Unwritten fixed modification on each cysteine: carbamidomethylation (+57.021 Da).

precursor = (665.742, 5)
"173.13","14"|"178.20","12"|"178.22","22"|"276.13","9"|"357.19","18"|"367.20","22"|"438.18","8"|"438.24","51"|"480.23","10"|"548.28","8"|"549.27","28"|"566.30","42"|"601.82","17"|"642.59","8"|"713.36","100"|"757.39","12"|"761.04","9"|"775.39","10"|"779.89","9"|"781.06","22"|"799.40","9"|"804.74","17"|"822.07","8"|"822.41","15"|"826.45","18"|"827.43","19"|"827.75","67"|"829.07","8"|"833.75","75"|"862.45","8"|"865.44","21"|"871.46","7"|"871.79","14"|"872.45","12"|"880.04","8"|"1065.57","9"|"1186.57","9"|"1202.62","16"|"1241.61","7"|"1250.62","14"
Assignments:
276.13,internal FQ
357.19,y6 2+
367.20,y3
438.24,y4
549.27,y5-NH3
566.30,y5
601.82,b10 2+
713.36,y6
757.39,b19 3+
779.89,b13 2+
781.06,b20 3+
804.74,b21 3+
826.45,y7
827.43,y15 2+
833.75,b22 3+
871.46,b23 3+
871.79,b23 3+ M+1
1065.57,b9
1202.62,b10
1241.61,b22-NH3 2+
Rank 1: KPITFSDYIHPVCLPDRETAASLFQAGYK
Assignment confidence: 0.90
Mods: only the fixed ones
Chemical formula: C152H230N38O44S
Calculated mass: 3323.6649 Da
Intensity explained: 65%
Bonds covered: 12 of 28
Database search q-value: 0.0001
Order not shown by the fragments: K1-I9, P11-C13, P15-T19, G27-K29

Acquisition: In terms of species, the sample is from Macaca mulatta. Sample details: material: depleted plasma; health: cortical injury of primary motor cortex; time: 14 days after injury (before second infusion). Digestion enzyme: trypsin. Instrument: Orbitrap Fusion Lumos, HCD.